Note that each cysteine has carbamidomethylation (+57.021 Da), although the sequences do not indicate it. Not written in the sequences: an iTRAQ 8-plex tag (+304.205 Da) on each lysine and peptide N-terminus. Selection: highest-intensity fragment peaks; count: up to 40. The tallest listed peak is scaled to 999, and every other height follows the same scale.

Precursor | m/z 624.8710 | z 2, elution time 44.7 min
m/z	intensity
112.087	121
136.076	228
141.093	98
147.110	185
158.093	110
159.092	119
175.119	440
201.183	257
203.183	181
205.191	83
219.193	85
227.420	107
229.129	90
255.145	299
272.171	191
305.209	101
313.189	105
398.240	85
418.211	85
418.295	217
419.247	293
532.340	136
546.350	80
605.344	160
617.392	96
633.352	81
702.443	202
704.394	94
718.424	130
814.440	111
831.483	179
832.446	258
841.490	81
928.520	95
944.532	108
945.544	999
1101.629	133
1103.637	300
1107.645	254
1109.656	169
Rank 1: IQAISWAR (low, 45%); else LQAISWAR (low, 45%)
I/L variants: identical fragment masses.
Observed mass: 1247.727 Da
Fragment assignments (first sequence): y(1) 175.119, b(1) 418.295, Imm-R-NH3 112.087, Imm-W 159.092, y(1)-NH3 158.093, b(3) 617.392, y(2)-NH3 229.129, b(2) 546.350

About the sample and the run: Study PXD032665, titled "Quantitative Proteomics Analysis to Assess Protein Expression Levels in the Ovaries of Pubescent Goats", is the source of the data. Taxon: Capra hircus. The sample: strain: Anhui white goat; material: ovary; itraq mix: prepubertal and pubertal ovaries. Cleavage enzyme: trypsin. The mass spectrometer used for acquisition was Q Exactive HF.